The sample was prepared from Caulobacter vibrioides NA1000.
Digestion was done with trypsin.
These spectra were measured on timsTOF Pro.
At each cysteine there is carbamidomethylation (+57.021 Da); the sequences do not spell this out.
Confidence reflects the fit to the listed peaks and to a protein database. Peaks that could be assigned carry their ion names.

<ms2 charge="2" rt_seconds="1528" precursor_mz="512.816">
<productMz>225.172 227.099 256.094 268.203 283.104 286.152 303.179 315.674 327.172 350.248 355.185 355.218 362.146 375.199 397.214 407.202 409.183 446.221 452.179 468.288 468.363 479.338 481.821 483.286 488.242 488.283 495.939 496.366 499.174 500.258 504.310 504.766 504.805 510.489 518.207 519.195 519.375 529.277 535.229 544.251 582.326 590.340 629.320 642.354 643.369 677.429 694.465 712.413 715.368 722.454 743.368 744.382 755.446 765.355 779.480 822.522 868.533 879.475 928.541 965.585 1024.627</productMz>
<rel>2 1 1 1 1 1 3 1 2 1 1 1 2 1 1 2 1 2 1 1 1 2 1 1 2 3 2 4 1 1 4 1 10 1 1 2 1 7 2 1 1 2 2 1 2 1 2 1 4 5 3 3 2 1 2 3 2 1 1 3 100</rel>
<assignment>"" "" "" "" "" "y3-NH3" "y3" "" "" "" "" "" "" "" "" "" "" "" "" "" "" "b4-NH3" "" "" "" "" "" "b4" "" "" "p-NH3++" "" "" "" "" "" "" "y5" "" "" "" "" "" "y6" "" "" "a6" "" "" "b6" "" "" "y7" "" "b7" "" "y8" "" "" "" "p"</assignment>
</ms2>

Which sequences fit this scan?
RLILPEGAR, 99%

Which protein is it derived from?
N-succinylglutamate 5-semialdehyde dehydrogenase 1 (astD1, Q9AAL5), residues 271 to 279.

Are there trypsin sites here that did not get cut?
The number of missed sites is 1: after R1.

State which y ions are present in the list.
y3, y5, y6, y7 and y8.